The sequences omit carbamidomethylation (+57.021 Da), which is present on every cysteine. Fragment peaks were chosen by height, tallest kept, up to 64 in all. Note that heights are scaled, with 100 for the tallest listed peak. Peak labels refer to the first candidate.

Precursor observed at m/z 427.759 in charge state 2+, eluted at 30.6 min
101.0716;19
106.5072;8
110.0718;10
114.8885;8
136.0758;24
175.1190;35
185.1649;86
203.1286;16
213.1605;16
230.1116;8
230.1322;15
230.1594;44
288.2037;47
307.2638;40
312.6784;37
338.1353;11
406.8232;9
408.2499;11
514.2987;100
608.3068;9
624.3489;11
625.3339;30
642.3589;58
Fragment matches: 175.1190 is y1+ +R, 288.2037 is y2+ +L, 514.2987 is y4+ +PE, 642.3589 is y5+ +Q, 213.1605 is b2+ +VI, 624.3489 is y5-H2O+, 625.3339 is y5-NH3+, 312.6784 is y5-H2O++, 185.1649 is a2+, 101.0716 is imm Q
Proposed peptides:
* VIQPELR, strong
Cleavages seen: 4 of 6
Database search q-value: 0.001
Measured neutral mass: 853.503 Da

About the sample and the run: Organism(s): Ixodes ricinus. The proteins were cleaved with trypsin. Tandem mass spectra were obtained on Q Exactive HF by means of HCD fragmentation.